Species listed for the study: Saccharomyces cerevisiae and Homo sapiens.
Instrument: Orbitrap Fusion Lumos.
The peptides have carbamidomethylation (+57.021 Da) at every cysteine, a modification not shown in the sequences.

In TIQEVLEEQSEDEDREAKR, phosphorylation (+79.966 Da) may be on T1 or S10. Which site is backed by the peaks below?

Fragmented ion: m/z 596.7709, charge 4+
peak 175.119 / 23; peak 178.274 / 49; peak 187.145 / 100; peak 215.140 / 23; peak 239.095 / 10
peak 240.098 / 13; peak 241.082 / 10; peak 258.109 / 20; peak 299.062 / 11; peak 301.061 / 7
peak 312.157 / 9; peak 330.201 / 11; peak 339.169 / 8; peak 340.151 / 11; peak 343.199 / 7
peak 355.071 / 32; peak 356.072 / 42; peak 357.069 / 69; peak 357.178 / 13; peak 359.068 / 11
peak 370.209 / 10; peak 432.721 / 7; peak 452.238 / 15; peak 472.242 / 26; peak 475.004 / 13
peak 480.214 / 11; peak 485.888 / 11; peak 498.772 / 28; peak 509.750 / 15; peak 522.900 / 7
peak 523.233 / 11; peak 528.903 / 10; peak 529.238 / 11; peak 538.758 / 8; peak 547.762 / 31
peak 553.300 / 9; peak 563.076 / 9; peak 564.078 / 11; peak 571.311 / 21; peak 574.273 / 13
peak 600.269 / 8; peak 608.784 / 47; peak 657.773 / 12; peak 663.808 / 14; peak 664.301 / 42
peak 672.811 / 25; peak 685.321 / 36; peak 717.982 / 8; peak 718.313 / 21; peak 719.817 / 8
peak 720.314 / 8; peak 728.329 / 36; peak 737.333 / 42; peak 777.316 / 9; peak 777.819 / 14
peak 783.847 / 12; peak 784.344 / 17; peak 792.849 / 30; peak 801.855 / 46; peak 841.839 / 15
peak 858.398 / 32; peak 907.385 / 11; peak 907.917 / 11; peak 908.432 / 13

A modification at S10 accounts for b2 at 215.140, b4 at 472.242 and b5 at 571.311, whereas one at T1 does not. S10 carries the modification: TIQEVLEEQS(+79.97)EDEDREAKR.

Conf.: near certain
Fragment ions:
175.119 y1
187.145 a2
215.140 b2
240.098 internal-QE-H2O
258.109 internal-QE
330.201 y5²⁺
339.169 internal-QEV-H2O
343.199 b3
357.178 internal-QEV
452.238 y7²⁺
472.242 b4
509.750 y8²⁺
553.300 b5-H2O
571.311 b5
574.273 y9²⁺
608.784 y10-H3PO4²⁺
657.773 y10²⁺
672.811 y11-H3PO4²⁺
777.316 y12-H2O²⁺
777.819 y12-H2O²⁺+i
801.855 y13-H3PO4²⁺
841.839 y13-H2O²⁺
858.398 y14-H3PO4²⁺
907.385 y14²⁺